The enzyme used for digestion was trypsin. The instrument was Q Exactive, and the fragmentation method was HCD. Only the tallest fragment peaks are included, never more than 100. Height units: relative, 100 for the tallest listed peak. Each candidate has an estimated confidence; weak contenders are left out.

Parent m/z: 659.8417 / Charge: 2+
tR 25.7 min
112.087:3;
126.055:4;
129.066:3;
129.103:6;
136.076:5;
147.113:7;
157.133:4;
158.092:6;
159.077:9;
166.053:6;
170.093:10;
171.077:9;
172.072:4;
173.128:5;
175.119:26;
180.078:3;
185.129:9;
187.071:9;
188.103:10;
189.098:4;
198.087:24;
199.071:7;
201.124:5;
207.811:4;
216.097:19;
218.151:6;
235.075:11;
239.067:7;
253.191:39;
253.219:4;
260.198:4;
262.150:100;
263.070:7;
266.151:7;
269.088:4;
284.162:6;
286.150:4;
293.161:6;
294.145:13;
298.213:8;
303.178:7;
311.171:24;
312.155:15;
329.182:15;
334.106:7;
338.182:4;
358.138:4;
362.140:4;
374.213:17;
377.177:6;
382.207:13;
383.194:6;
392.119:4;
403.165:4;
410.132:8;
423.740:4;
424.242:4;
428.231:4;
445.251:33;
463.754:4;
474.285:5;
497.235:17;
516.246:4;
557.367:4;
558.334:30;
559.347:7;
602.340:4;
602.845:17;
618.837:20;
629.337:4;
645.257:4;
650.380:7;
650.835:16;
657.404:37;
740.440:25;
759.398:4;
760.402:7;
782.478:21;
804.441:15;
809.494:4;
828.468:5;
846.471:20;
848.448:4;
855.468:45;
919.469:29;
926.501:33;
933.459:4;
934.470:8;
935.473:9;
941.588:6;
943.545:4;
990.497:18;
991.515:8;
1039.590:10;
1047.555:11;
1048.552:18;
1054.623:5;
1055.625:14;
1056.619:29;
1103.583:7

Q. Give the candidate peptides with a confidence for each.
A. QSLAN[+0.9840]M[+15.9949]VLAAQR (confidence 0.99)

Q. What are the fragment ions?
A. 175.119: y1; 303.178: y2; 374.213: y3; 445.251: y4; 558.334: y5; 657.404: y6; 804.441: y7; 919.469: y8; 990.497: y9; 1103.583: y10; 216.097: b2; 329.182: b3; 158.092: y1-NH3; 286.150: y2-NH3; 428.231: y4-NH3; 740.440: y7-CH4SO; 855.468: y8-CH4SO; 926.501: y9-CH4SO; 1039.590: y10-CH4SO; 198.087: b2-H2O; 199.071: b2-NH3; 311.171: b3-H2O; 312.155: b3-NH3; 382.207: b4-H2O; 383.194: b4-NH3; 497.235: b5-H2O; 645.257: b6-NH3; 188.103: a2; 650.835: p-H2O²⁺; 334.106: int. AN[+0.9840]M[+15.9949]; 362.140: int. N[+0.9840]M[+15.9949]V; 112.087: Imm-R-NH3

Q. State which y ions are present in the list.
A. y1, y2, y3, y4, y5, y6, y7, y8, y9 and y10.

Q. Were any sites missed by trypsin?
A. Zero.